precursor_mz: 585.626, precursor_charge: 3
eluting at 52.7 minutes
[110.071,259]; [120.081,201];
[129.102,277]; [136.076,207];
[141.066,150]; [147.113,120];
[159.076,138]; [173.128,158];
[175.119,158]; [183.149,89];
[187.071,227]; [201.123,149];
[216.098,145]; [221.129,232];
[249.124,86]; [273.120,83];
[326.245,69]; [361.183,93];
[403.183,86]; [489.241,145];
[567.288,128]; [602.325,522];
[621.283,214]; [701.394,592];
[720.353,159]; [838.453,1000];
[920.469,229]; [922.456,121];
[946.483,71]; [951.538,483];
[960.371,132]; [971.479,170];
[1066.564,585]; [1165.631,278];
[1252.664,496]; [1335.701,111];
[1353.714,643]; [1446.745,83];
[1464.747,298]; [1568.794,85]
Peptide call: ADSQTSVDIHVLQGER
Probability: 0.99
Molecular formula: C72H119N23O28
Explained intensity: 67%
Cleavages seen: 12 of 15
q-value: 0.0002
Precursor neutral mass: 1753.856 Da
Cleavage: one end was not made by the enzyme
Order not shown by the fragments: A1-D2, S3-Q4, G14-E15
Matched peaks:
y7	838.45
y12	1353.71
y6	701.39
y9	1066.56
y5	602.33
y11	1252.66
y8	951.54
y13-NH3	1464.75
y10	1165.63
imm. H	110.07
b2	187.07
y1	175.12
SQ internal	216.10
y4	489.24
a2	159.08
y12-H2O	1335.70
y3	361.18
TSVD internal	403.18
y14	1568.79

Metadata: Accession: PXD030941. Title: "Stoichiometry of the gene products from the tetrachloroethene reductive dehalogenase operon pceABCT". Sonication lysis, ultracentrifugation into soluble and membrane fractions, RapiGest, reduction/alkylation, Trypsin/LysC digestion, C18 stage tip; nanoLC C18 150 min gradient on Orbitrap Exploris 480, DDA top10 HCD. Enzyme: trypsin. Data acquired on Orbitrap Exploris 480.